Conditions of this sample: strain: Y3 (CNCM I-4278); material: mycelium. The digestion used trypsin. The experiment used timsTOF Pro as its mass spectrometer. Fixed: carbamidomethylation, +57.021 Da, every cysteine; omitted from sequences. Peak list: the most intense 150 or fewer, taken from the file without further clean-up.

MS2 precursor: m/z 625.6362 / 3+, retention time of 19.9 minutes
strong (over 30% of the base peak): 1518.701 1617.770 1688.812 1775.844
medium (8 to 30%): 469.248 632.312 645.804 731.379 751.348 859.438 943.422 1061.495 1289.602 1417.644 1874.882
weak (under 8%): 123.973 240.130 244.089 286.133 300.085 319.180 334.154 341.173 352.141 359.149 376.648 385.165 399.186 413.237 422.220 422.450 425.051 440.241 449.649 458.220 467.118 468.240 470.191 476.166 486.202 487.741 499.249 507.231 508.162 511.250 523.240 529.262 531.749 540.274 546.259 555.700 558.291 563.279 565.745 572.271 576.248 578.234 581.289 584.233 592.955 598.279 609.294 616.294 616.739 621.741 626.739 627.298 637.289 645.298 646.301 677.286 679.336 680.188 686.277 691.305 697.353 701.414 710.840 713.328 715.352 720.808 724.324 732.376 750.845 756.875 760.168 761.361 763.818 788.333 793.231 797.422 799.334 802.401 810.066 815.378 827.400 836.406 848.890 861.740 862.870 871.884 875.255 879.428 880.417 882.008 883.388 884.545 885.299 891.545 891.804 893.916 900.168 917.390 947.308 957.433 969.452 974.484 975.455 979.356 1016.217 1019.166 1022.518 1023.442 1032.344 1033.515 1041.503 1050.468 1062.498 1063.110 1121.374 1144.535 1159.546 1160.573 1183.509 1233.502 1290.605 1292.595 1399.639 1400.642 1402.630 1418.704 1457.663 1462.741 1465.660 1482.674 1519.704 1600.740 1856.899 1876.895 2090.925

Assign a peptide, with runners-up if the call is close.
VSAVTQEVSDQVYNHAK (0.99)

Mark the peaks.
y4 (469.248), y5 +Y (632.312), y6 +V (731.379), y7 +Q (859.438), y8^2+ +D (487.741), y9 +S (1061.495), y10 +V (1160.573), y11 +E (1289.602), y11^2+ (645.298), y12 +Q (1417.644), y13 +T (1518.701), y14 +V (1617.770), y15 +A (1688.812), y16 +S (1775.844), b7 (715.352), b11 (1144.535), y8-NH3 (957.433), y10-NH3^2+ (572.271), y12-H2O (1399.639), y13-H2O^2+ (750.845), y13-NH3^2+ (751.348), y14-NH3 (1600.740), y15-NH3^2+ (836.406), y16-H2O^2+ (879.428), b3-H2O (240.130), b5-H2O (440.241), b7-H2O (697.353), internal DQ (244.089), internal VTQE (458.220), y6 iso1 (732.376), y9 iso1 (1062.498), y11 iso1 (1290.605), y12-H2O iso1 (1400.642), y13 iso1 (1519.704)

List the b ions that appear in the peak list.
b7 and b11.

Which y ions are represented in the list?
y4, y5, y6, y7, y8, y9, y10, y11, y12, y13, y14, y15 and y16.

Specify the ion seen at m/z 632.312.
mz=632.312; ion=y5; description=the last 5 residues (YNHAK), charge 1+

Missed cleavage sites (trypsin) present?
No site was missed.